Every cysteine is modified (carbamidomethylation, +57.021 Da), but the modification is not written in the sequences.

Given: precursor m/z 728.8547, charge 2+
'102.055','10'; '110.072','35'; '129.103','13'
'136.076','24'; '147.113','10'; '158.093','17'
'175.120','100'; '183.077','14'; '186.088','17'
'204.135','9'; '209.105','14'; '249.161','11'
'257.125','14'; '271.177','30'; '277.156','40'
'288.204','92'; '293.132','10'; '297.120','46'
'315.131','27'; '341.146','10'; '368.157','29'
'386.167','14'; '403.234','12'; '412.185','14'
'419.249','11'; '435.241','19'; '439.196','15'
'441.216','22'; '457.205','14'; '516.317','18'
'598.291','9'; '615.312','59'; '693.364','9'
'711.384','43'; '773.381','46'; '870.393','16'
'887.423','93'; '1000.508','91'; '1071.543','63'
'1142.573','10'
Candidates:
#1 EANAALNGTPDDLR [0.99]
Molecular formula: C59H97N19O24
Theoretical neutral mass: 1455.6954 Da
Precursor error: -0.4 ppm
Explained intensity: 72%
Bonds covered: 9 of 13
Species: Streptomyces rimosus
Ions assigned:
102.06  a1
158.09  y1-17
175.12  y1
183.08  b2-18
186.09  internal-AN
257.13  internal-ANA
271.18  y2-17
288.20  y2
297.12  b3-18
315.13  b3
368.16  b4-18
386.17  b4
403.23  y3
439.20  b5-18
457.21  b5
615.31  y5
773.38  y7
870.39  y8-17
887.42  y8
1000.51  y9
1071.54  y10
1142.57  y11

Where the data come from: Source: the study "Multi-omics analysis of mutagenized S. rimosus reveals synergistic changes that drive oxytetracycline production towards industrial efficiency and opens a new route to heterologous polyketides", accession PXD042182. The sample comes from Streptomyces rimosus subsp. rimosus. Conditions of this sample: material: cells. The digesting enzyme was trypsin. Mass spectrometer used: Q Exactive HF. Note that fragments of known charge are reported as if singly charged.